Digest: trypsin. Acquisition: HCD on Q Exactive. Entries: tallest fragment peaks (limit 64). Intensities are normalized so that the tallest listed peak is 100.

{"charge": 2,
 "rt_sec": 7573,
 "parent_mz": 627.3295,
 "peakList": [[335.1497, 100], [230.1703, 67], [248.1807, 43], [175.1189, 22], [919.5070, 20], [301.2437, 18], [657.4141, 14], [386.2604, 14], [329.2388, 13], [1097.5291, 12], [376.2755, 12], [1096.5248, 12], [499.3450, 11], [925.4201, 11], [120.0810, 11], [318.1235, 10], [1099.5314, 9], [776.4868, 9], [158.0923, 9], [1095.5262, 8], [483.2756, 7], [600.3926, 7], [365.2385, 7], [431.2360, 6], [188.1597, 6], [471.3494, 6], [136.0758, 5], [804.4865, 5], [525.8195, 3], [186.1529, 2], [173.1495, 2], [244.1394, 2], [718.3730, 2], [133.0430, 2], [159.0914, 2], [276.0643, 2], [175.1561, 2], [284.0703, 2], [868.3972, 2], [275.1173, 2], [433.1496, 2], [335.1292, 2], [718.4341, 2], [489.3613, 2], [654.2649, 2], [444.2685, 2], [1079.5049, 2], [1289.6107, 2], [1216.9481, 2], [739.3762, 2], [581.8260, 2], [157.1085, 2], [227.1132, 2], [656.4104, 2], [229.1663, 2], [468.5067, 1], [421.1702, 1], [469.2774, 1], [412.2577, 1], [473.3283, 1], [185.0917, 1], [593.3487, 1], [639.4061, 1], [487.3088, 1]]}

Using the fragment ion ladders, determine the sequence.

With a charge of 2+, the precursor at m/z 627.3295 amounts to 1252.644 Da as a neutral molecule.

y-ion series, C-terminus onward, starting at 19.018 (water plus a proton):
y1 175.1189: +156.1011 = R
y2 335.1497: +160.0308 = C(+57.02)
y? 654.2649: +319.1152 = a stretch of undetermined residues
y? 868.3972: +214.1323 = a gap that fits L/I + T (order open)
y? 925.4201: +57.0229 = G
Mass difference, last y ion to MH+: 328.23 = V with the terminal +229.16

We read the b series from the N-terminus, starting from a proton (1.007):
b1 329.2388: +328.2315 = V with the terminal +229.16
b2 386.2604: +57.0216 = G
b3 499.3450: +113.0846 = L/I
b4 600.3926: +101.0476 = T
b5 657.4141: +57.0215 = G
b6 804.4865: +147.0724 = F
b7 919.5070: +115.0205 = D
Remainder from the last b ion to MH+ minus water: 316.13 = a gap that fits C(+57.02) + R (order open)

Match: [TMT6plex]-VGLTGFDC[Carbamidomethyl]R, calculated mass 1252.644 Da. Telling L from I takes more than these masses.

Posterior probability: 0.99
Peak labels: {"120.08": "imm F", "133.04": "imm C(cam)", "157.11": "y1-H2O", "158.09": "y1-NH3", "175.12": "y1", "230.17": "tag ion", "276.06": "internal DC[Carbamidomethyl]", "301.24": "a1", "318.12": "y2-NH3", "329.24": "b1", "335.15": "y2", "386.26": "b2", "421.17": "internal TGFD", "433.15": "y3-NH3", "471.35": "a3", "499.35": "b3", "600.39": "b4", "639.41": "b5-H2O", "654.26": "y5", "657.41": "b5", "776.49": "a6", "804.49": "b6", "868.40": "y7", "919.51": "b7", "925.42": "y8"}